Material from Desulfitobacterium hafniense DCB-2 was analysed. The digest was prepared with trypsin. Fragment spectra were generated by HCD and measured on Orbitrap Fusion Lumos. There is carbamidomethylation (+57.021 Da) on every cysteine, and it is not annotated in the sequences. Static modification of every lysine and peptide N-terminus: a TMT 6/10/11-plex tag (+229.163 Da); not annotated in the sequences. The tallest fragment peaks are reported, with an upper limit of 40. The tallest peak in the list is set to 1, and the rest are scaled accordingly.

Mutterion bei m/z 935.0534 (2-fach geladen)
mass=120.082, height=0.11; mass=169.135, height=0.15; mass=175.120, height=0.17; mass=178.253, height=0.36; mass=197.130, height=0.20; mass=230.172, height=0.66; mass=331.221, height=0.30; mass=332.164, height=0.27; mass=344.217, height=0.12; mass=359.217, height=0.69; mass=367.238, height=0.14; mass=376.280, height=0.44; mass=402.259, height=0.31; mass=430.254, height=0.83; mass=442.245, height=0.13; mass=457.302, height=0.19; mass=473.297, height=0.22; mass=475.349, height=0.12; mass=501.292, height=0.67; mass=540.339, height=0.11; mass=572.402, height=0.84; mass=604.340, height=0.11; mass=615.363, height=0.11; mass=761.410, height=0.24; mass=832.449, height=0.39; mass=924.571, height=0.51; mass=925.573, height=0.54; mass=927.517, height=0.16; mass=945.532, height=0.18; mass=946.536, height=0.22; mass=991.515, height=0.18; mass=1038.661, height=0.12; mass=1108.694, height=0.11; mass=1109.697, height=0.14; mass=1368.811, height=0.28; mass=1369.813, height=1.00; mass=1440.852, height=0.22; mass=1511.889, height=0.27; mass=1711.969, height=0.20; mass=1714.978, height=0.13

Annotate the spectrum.
- PV-CO internal, 169.135
- y1, 175.120
- PV internal, 197.130
- whole tag, 230.172
- a1, 331.221
- APY internal, 332.164
- b1, 359.217
- PVLG internal, 367.238
- a2, 402.259
- b2, 430.254
- y4-NH3, 442.245
- a3, 473.297
- b3, 501.292
- y6, 615.363
- b5, 761.410
- b6, 832.449
- y9, 924.571
- y9 13C, 925.573
- b7-H2O, 927.517
- b7, 945.532
- y11, 1108.694
- y11 13C, 1109.697
- y13, 1368.811

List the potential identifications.
EAAPYAIPVLGVNLGR - very high

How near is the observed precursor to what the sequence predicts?
The m/z should be 935.0434 in theory, so the error is +10.7 ppm.

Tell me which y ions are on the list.
y1, y6, y9, y11 and y13.